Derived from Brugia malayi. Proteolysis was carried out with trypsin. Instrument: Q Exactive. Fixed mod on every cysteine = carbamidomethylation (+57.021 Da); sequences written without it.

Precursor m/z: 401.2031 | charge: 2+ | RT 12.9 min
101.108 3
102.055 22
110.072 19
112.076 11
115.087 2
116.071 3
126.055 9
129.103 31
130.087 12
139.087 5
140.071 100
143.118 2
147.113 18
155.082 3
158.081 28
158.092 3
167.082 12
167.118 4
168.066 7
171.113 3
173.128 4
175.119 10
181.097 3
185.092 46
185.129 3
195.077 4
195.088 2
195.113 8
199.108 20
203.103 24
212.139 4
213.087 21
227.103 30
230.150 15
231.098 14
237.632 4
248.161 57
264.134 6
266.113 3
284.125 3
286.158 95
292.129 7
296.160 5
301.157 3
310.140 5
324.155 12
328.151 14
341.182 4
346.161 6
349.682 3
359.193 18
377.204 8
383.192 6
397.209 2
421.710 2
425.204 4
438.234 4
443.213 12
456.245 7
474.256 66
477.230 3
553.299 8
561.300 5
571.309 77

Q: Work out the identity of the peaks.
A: 147.11 [y1], 248.16 [y2], 377.20 [y3], 474.26 [y4], 237.63 [y4^2], 571.31 [y5], 286.16 [y5^2], 231.10 [b2], 328.15 [b3], 425.20 [b4], 129.10 [y1-H2O], 130.09 [y1-NH3], 230.15 [y2-H2O], 359.19 [y3-H2O], 456.25 [y4-H2O], 553.30 [y5-H2O], 213.09 [b2-H2O], 310.14 [b3-H2O], 102.06 [a1], 203.10 [a2], 397.21 [a4], 167.12 [int PP-CO], 171.11 [int TP-CO], 181.10 [int TP-H2O], 195.11 [int PP], 199.11 [int TP], 227.10 [int PE], 296.16 [int TPP], 324.16 [int PPE], 101.11 [immonium K]

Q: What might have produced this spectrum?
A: ETPPETK
How sure: 95%